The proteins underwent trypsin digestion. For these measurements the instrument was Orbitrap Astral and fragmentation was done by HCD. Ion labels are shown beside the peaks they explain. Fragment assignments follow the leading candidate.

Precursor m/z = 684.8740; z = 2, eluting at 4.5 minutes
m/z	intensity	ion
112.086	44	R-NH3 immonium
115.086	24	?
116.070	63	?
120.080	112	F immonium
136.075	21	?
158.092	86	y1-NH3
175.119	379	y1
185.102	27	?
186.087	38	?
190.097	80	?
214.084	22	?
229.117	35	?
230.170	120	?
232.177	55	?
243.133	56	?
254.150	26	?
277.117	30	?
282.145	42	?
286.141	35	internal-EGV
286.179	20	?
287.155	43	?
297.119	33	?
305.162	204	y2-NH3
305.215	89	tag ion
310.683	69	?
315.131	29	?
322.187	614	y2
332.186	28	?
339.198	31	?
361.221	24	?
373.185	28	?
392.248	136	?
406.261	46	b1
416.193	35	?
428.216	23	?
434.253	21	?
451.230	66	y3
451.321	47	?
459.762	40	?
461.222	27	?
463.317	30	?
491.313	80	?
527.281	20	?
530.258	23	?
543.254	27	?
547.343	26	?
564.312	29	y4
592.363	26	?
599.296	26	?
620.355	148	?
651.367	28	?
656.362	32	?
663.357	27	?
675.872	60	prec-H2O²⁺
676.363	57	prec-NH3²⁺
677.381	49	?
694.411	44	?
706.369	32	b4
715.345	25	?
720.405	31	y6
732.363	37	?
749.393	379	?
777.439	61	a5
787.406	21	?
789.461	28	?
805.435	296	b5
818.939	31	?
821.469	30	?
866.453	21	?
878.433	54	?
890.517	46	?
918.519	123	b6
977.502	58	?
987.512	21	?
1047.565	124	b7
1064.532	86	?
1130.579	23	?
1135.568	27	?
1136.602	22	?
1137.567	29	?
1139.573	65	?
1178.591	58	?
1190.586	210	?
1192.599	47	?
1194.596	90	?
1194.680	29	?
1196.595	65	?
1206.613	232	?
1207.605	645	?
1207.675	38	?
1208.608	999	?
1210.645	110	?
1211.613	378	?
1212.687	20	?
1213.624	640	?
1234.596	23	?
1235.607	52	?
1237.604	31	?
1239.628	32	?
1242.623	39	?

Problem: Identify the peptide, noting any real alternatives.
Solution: (+304.21)-TNEGVIEFR (confidence 99%)

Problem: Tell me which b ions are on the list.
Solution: b1, b4, b5, b6 and b7.

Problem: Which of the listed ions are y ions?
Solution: y1, y2, y3, y4 and y6.

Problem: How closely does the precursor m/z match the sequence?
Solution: The computed m/z is 684.8758; the error is therefore -2.6 ppm.

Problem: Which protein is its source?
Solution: Serine/arginine-rich splicing factor 6 (SRSF6, Q13247), residues 146 to 154.